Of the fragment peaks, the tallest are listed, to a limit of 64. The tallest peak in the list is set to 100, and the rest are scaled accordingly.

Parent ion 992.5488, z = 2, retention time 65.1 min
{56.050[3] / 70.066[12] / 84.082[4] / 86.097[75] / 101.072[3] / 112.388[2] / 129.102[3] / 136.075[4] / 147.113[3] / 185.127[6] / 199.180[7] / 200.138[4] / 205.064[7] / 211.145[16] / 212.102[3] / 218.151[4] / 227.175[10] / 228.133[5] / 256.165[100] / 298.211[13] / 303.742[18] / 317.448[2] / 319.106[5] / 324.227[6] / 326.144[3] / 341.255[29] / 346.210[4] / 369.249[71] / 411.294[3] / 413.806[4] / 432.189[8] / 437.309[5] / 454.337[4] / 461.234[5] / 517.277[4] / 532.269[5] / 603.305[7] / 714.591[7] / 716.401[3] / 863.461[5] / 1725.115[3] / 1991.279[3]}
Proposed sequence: AAIILPNNSNIFLAADQAK (prob. 99%)
PTMs: none
Molecular formula: C89H146N24O27
Intensity explained: 85%
Bond coverage: 10 of 18
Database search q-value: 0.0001
Order taken from the database: A1-I3, L5-I11
What each peak is: 70.07 imm P | 84.08 imm K-NH3 | 86.10 imm L/I | 101.07 imm Q | 129.10 y(1)-H2O | 147.11 y(1) | 185.13 internal AI | 199.18 internal II-CO | 200.14 y(2)-H2O | 211.15 internal LP | 212.10 internal PN | 218.15 y(2) | 227.18 internal II | 228.13 internal NI | 256.17 b(3) | 298.21 internal AII | 324.23 internal ILP | 326.14 internal PNN | 341.26 a(4) | 346.21 y(3) | 369.25 b(4) | 411.29 internal AIIL | 437.31 internal IILP | 461.23 y(4) | 532.27 y(5) | 603.31 y(6) | 716.40 y(7) | 863.46 y(8)

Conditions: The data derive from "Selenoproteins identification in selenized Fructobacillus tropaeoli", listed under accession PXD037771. The origin of the sample is Fructobacillus tropaeoli. Proteolytic enzyme: trypsin. How were the spectra acquired? On Q Exactive HF, using HCD.